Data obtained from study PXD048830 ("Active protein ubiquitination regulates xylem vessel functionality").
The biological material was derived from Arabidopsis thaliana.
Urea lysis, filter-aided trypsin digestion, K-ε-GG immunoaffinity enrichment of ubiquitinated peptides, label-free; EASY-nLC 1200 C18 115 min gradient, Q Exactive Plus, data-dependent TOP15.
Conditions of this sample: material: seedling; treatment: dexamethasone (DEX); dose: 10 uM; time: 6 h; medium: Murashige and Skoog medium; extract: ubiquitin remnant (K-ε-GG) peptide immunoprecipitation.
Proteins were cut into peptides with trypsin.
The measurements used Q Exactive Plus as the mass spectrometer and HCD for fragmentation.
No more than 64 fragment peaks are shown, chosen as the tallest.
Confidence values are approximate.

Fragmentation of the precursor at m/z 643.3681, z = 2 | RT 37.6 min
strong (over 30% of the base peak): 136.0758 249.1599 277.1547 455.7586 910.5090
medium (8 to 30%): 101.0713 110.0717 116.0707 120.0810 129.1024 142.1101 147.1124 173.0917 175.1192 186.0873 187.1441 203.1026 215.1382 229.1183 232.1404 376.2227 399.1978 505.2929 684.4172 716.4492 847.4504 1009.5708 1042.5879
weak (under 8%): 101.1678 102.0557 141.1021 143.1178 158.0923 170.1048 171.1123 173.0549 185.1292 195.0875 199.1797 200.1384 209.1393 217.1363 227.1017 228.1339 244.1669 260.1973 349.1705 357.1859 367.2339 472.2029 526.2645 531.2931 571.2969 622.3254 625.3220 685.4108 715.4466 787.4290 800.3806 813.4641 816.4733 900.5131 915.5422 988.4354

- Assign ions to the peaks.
  175.1192: y1 | 684.4172: y5 | 813.4641: y6 | 910.5090: y7 | 455.7586: y7(2+) | 1009.5708: y8 | 505.2929: y8(2+) | 277.1547: b2 | 376.2227: b3 | 158.0923: y1-17 | 249.1599: a2 | 227.1017: PE internal | 526.2645: PEGK(gg) internal | 102.0557: immonium E | 136.0758: immonium Y

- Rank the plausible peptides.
  IYVPEGK(gg)PLR
Probability: 95%

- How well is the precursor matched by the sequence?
  The mass error is +2.0 ppm, as the calculated m/z is 643.3668.